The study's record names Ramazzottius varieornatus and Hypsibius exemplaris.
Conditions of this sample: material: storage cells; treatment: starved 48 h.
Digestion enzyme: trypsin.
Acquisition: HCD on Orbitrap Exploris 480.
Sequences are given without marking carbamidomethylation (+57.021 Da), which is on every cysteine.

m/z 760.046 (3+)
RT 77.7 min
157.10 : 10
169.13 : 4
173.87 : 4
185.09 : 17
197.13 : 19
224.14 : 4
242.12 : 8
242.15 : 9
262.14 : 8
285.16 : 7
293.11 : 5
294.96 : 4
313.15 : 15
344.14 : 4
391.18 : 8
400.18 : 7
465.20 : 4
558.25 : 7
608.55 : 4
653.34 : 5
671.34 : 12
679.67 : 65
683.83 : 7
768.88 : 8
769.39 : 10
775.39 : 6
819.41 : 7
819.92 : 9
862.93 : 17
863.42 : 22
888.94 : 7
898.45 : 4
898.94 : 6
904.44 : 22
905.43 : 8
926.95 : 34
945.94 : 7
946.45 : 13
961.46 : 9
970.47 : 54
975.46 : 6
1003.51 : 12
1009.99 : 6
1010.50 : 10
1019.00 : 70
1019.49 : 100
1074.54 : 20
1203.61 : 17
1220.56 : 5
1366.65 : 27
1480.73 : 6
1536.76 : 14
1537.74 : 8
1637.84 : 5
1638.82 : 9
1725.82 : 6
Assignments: {"y2 +DK": 262.14, "y3 +E": 391.18, "y6 +LRD": 775.39, "y7 +E": 904.44, "y8 +V": 1003.51, "y9 +A": 1074.54, "y11 +YE": 1366.65, "y11^2": 683.83, "y13 +GI": 1536.76, "y13^2": 768.88, "y14^2 +T": 819.41, "y15^2 +S": 862.93, "y16^2 +A": 898.45, "y17^2 +G": 926.95, "y18^2 +S": 970.47, "y19^2 +P": 1019.00, "y19^3": 679.67, "b3 +AAV": 242.15, "y18-H2O^2": 961.46, "y19-H2O^2": 1009.99, "b3-H2O": 224.14, "internal PS-CO": 157.10, "internal VP-CO": 169.13, "internal PS": 185.09, "internal VP": 197.13, "internal PSG": 242.12, "internal YE": 293.11, "internal PSGA": 313.15, "internal PSGAS": 400.18, "y16^2 13C": 898.94, "y19-H2O^2 13C": 1010.50, "y19^2 13C": 1019.49}
Proposed peptides:
#1 AAVPSGASTGIYEAVELRDEDK	confident
Molecular formula: C97H156N26O37
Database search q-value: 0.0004
Protein match: Enolase (BV898_06676, A0A1W0WVT0)
Protein positions: 33-54
Species: Hypsibius exemplaris
Neutral mass: 2277.116 Da
Stretches of unproven order: A1-V3, G10-I11, Y12-E13, L17-D19, D21-K22